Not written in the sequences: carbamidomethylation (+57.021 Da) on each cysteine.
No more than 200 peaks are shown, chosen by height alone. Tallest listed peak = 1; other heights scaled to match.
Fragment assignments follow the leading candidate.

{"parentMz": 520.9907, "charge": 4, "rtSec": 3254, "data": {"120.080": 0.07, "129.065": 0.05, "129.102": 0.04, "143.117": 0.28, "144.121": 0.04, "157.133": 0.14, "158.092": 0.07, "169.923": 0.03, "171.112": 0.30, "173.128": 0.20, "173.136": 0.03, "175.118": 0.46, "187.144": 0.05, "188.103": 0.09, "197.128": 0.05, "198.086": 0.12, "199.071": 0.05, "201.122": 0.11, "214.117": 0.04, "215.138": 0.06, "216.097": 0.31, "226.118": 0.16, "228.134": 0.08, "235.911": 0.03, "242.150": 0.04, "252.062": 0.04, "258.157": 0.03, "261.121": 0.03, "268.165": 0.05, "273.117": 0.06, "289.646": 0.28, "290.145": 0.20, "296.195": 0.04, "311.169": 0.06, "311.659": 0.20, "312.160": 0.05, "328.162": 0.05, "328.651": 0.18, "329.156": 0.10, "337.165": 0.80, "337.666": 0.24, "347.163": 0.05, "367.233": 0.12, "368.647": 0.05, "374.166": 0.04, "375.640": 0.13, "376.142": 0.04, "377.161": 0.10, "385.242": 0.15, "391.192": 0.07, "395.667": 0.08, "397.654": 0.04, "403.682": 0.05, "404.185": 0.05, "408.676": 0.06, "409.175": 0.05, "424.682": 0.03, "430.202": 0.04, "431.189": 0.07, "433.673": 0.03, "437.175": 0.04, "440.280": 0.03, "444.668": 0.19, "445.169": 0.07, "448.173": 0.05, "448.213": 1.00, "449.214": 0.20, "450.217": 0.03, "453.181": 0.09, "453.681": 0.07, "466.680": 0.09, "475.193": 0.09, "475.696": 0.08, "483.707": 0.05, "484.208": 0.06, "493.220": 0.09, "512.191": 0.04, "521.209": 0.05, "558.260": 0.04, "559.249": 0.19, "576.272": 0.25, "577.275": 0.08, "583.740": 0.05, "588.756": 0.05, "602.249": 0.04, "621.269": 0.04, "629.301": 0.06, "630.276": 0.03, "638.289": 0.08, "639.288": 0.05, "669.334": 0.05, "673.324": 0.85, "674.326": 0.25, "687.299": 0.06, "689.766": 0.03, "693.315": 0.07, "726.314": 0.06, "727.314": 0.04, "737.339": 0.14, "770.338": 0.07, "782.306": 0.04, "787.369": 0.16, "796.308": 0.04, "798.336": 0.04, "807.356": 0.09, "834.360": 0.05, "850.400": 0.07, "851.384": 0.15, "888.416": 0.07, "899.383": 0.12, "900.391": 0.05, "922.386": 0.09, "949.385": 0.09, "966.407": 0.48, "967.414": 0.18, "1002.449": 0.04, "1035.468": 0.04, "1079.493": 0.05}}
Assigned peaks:
y(1) +R: 175.118
y(3) +TD: 391.192
y(4) +G: 448.213
y(5) +Q: 576.272
y(6) +P: 673.324
y(6)++: 337.165
y(7) +N: 787.369
y(8) +T: 888.416
y(9) +N: 1002.449
y(16)++: 899.383
b(2) +VA: 171.112
b(4) +IT: 385.242
b(7) +VND(+23.96): 737.339
b(8) +N: 851.384
b(9) +D: 966.407
b(10) +L: 1079.493
y(1)-NH3: 158.092
y(2)-NH3: 273.117
y(3)-NH3: 374.166
y(4)-H2O: 430.202
y(4)-NH3: 431.189
y(4)-NH3++: 216.097
y(5)-H2O: 558.260
y(5)-NH3: 559.249
y(6)-H2O++: 328.162
y(6)-NH3++: 328.651
y(7)-NH3: 770.338
y(9)-NH3++: 493.220
b(4)-H2O: 367.233
b(8)-NH3: 834.360
b(9)-NH3: 949.385
a(2): 143.117
int TV-CO: 173.128
int IT-CO: 187.144
int IT-H2O: 197.128
int TV: 201.122
int VN: 214.117
int IT: 215.138
int PQ: 226.118
int LN: 228.134
a(2) 13C: 144.121
y(6)-NH3++ 13C: 329.156
y(6)++ 13C: 337.666
y(4) 13C: 449.214
y(4) 13C2: 450.217
y(5) 13C: 577.275
y(6) 13C: 674.326
b(9) 13C: 967.414
Shortlist:
1. VAITVNDNDLNTNPQGTDR and an aluminium ion in place of three protons (+23.958 Da), position not fixed by the fragments, 0.90
Taxon: Nitrososphaera viennensis
Neutral mass: 2079.934 Da

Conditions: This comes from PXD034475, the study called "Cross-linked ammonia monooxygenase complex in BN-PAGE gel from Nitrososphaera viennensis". The sample analysed here came from Nitrososphaera viennensis EN76. The study investigates the subunit composition and structure of the archaeal ammonia monooxygenase (AMO) complex. This dataset holds the in-gel DSSO cross-linking of the AMO band cut from a blue-native PAGE gel of Nitrososphaera viennensis membrane extracts, one sample measured with and without FAIMS at several compensation voltages. Sample details: strain: EN76; material: membrane protein complex (ammonia monooxygenase band); treatment: DSSO cross-linking; medium: freshwater medium with ammonium chloride and pyruvate, continuous culture; extract: DDM membrane extract, BN-PAGE band 7. The proteins were cleaved with trypsin. The fragmentation method was HCD, and the measurements were made on Q Exactive HF.